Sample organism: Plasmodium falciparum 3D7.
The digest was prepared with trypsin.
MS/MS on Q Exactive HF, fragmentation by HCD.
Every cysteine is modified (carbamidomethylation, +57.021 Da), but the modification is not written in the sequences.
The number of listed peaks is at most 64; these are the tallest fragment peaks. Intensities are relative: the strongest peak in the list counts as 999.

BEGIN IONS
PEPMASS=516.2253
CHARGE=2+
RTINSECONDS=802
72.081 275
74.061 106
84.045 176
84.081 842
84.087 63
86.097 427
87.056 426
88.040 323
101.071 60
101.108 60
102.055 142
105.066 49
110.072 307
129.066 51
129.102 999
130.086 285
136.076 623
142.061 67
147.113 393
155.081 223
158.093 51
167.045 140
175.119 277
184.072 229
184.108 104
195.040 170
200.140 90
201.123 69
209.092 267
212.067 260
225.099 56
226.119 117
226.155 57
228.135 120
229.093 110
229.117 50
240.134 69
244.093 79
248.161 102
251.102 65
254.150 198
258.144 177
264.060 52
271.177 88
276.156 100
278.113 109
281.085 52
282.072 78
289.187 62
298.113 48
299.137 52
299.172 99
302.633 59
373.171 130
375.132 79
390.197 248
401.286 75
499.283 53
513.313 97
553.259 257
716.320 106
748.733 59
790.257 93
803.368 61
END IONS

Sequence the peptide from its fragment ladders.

Precursor m/z = 516.2253, charge = 2+, neutral mass = 1030.436 Da.

We read the y series from the C-terminus, starting from water plus a proton (19.018):
y1 147.113: +128.095 = K
y2 276.156: +129.043 = E
y3 390.197: +114.041 = N
y4 553.259: +163.062 = Y
y5 716.320: +163.061 = Y
y6 803.368: +87.048 = S
From the final y ion to the whole peptide (MH+): 228.08 = a gap that may be M + P, or N + N (this step gives no order)

These singly charged ions give only part of the sequence: <228.08>SYYNEK.

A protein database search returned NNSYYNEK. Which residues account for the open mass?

The gap of 228.08 is NN, calculated 228.086.
Its calculated mass is 1030.436 Da, and the precursor gives 1030.436.

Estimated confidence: 99%
Matched peaks:
imm E-18	84.05
imm K-17	84.08
a_1	87.06
imm K	101.11
imm E	102.06
y_1-18	129.10
y_1-17	130.09
imm Y	136.08
y_1	147.11
b_2-17	212.07
b_2	229.09
y_2-18	258.14
y_2	276.16
b_3-18	298.11
y_3-17	373.17
y_3	390.20
y_4	553.26
y_5	716.32
y_6	803.37